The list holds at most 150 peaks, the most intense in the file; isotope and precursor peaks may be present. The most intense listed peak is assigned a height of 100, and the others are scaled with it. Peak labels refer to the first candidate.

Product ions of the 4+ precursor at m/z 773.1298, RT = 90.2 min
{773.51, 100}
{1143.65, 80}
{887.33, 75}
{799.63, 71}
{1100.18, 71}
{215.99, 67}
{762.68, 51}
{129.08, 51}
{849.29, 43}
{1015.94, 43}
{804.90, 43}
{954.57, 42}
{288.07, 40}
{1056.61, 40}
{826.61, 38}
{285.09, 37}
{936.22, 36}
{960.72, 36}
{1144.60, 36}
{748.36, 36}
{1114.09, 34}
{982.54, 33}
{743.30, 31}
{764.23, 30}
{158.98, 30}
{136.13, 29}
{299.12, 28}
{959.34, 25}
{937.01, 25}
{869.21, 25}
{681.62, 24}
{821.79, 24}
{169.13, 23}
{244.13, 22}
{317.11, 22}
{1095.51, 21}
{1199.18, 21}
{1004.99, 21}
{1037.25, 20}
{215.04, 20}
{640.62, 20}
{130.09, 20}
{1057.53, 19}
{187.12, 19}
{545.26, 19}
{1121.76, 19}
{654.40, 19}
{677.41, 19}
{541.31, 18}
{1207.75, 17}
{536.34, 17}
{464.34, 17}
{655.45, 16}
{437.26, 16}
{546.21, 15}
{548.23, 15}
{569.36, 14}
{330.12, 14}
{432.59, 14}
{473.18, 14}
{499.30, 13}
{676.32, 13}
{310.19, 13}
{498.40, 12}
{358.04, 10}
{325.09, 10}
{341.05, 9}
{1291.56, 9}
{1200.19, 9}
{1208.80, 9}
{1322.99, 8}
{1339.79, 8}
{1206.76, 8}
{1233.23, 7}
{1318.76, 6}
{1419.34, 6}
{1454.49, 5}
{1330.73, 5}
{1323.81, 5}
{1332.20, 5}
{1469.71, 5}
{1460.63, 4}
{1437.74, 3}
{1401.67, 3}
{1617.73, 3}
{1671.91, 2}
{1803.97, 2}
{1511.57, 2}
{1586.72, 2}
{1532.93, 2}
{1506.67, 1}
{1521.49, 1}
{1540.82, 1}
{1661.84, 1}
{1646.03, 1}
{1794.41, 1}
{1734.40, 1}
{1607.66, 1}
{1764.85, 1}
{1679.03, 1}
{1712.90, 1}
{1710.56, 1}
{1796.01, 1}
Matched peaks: {"437.26": "y7^2", "748.36": "y12^2", "804.90": "y13^2 +L", "954.57": "y16^2 +DAL", "1056.61": "y18^2 +GF", "1100.18": "y19^2 +S", "1143.65": "y20^2 +S", "762.68": "y20^3", "1207.75": "y21^2 +Q", "849.29": "y22^3 +M", "1330.73": "y23^2 +D", "1437.74": "y25^2 +TL", "215.99": "b2 +TN", "317.11": "b3 +T", "545.26": "b5 +LD", "676.32": "b6 +M", "299.12": "b3-18"}
Interpretation: TNTLDMQSSGFDALLHEVQEIRETQAR (prob. 0.99)
Elemental formula: C129H209N39O47S
Calculated monoisotopic mass: 3088.4884 Da
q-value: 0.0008

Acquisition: The biological material was derived from Mus musculus. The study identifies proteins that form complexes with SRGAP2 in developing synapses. The peptides come from proteins digested with trypsin. Instrument used: Orbitrap Fusion. Fragmentation used: HCD. Fragment masses are of low resolution, good to about 0.5 m/z.